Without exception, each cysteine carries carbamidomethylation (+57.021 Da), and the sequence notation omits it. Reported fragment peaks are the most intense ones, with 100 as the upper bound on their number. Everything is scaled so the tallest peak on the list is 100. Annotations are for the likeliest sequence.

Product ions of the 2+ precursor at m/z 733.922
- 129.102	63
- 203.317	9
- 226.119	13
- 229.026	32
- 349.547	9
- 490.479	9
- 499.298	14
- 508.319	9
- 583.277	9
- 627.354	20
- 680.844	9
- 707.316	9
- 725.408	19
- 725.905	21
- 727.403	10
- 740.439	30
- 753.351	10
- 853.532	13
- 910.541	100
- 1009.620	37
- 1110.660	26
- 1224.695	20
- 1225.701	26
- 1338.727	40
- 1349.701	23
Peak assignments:
* 499.298 = y4+
* 627.354 = y5+ +Q
* 740.439 = y6+ +I
* 853.532 = y7+ +L
* 910.541 = y8+ +G
* 1009.620 = y9+ +V
* 1110.660 = y10+ +T
* 1224.695 = y11+ +N
* 1338.727 = y12+ +N
* 727.403 = b7+
* 226.119 = b2-NH3+
* 725.408 = parent-NH3++
* 725.905 = parent-NH3++ isotope
* 1225.701 = y11+ isotope
ID: KNNTVGLIQLNRP - confident, 99%
Modifications: none
Calculated mass: 1465.8365 Da
Protein match: Enoyl-CoA hydratase, mitochondrial (ECHS1, P30084)
Taxon: Homo sapiens
Precursor neutral mass: 1465.829 Da

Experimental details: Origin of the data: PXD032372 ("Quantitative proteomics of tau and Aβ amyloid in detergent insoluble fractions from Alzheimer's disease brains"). The sample originates from Homo sapiens. Sample details: material: frontal cortex; clinical group: Alzheimer's disease. The protease here was Lys-N. Tandem mass spectra were obtained on Orbitrap Eclipse by means of HCD fragmentation.